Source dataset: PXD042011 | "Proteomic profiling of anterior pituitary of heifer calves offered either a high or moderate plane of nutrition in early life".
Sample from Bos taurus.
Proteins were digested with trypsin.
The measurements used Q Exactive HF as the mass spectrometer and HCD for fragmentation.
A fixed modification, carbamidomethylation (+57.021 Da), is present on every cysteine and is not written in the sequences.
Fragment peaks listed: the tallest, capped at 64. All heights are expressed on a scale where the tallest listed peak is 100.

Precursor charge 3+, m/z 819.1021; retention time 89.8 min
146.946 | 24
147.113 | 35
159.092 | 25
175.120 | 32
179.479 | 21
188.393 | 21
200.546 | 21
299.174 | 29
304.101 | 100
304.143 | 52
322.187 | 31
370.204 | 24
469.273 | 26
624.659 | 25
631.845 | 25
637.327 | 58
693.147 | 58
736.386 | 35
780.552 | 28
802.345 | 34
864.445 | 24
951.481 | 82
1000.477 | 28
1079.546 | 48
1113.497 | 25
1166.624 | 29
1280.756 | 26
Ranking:
* IANAVVQNLEGGPLQSQVSEVFR | high, 99%
Molecular formula: C107H175N31O35; Intensity explained: 43%; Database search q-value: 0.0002; From protein: Protein phosphatase 6 regulatory subunit 2 (PPP6R2, G3X7E2); Residues: 481-503; Residues the ladder does not order: I1-N3, V6-G12, P13-L14, S19-V21
Identified fragments: 175.12 -> y1; 322.19 -> y2; 637.33 -> y5; 736.39 -> y6; 864.45 -> y7; 951.48 -> y8; 1079.55 -> y9; 299.17 -> b3; 370.20 -> b4; 469.27 -> b5; 1166.62 -> b12